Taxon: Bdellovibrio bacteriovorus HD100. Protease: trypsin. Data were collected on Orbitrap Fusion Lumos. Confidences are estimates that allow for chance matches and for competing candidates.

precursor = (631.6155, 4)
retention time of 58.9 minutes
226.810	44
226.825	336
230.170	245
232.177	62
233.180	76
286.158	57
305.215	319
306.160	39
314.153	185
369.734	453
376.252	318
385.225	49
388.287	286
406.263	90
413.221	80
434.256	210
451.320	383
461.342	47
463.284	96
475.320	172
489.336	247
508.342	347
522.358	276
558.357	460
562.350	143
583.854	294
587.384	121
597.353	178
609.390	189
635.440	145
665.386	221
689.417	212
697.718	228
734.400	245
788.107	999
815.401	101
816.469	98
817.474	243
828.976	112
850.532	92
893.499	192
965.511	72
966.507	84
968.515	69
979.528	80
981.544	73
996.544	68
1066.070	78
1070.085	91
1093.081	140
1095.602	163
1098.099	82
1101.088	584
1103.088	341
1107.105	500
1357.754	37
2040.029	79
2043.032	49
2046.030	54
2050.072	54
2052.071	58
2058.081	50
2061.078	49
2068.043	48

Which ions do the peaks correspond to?
| m/z | ion |
|---|---|
| 305.215 | cleaved tag |
| 369.734 | y3^2 |
| 406.263 | b1 |
| 434.256 | y4^2 |
| 451.320 | y1 |
| 463.284 | b2 |
| 562.350 | b3 |
| 583.854 | b6^2 |
| 597.353 | y9^3 |
| 665.386 | b7^2 |
| 734.400 | b5 |
| 828.976 | b10^2 |
| 893.499 | b11^2 |
| 979.528 | y5-17 |
| 981.544 | y11^2 |
| 996.544 | y5 |
| 1357.754 | y8 |

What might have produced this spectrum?
[+304.2071]-TGVGDK[+304.2071]YVVEEMRK[+304.2071]
Assignment confidence: 99%

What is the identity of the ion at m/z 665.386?
Peak at m/z 665.386, assigned b7^2: the first 7 residues (TGVGDKY), charge 2+.

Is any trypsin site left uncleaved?
Missed after K6 and R13; count 2.

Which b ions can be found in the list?
b1, b2, b3, b5, b6, b7, b10 and b11.